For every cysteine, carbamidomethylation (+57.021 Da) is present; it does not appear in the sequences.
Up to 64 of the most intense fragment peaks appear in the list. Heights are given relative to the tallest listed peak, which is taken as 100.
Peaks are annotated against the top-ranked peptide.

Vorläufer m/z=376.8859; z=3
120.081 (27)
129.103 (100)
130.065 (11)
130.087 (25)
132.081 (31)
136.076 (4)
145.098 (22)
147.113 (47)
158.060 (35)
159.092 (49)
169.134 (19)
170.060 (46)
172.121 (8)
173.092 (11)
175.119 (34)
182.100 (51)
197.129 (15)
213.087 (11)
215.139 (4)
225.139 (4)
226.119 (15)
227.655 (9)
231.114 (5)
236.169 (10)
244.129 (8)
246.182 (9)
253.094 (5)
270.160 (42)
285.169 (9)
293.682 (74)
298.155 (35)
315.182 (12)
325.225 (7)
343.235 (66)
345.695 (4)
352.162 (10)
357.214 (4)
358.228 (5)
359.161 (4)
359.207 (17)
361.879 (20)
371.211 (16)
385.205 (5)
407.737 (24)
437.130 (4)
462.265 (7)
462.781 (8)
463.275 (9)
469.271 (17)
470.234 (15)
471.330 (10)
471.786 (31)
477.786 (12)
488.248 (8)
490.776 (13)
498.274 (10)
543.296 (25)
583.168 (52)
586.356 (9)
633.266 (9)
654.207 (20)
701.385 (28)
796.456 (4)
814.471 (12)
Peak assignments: 129.10 y1-H2O; 293.68 y5(2+); 343.24 y3; 159.09 immonium W; 147.11 y1; 298.16 b2-NH3; 471.79 y8(2+); 701.39 y6; 130.09 y1-NH3; 543.30 b4; 407.74 y7(2+); 169.13 int. PV-CO; 371.21 p-NH3(3+); 197.13 int. PV; 315.18 b2; 814.47 y7; 471.33 y4; 236.17 y4(2+); 285.17 y5-NH3(2+); 227.66 y4-NH3(2+); 463.28 y8-NH3(2+); 246.18 y2; 586.36 y5; 172.12 y3(2+); 244.13 int. DK; 462.78 y8-H2O(2+); 325.23 y3-H2O; 796.46 y7-H2O; 357.21 int. KID
Best match: WKIDDKPVK
P(correct): 99%
Not ruled out: none
PTMs: none; Elemental formula: C53H85N13O14; Monoisotopic mass: 1127.6339 Da; Mass error: +1.7 ppm; Matched intensity: 54%; From protein: Signal peptidase complex subunit 2 (SPCS2, Q15005); Observed mass: 1127.636 Da

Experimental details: The material is from Homo sapiens. Digestion was done with trypsin. MS2 fragmentation method: HCD.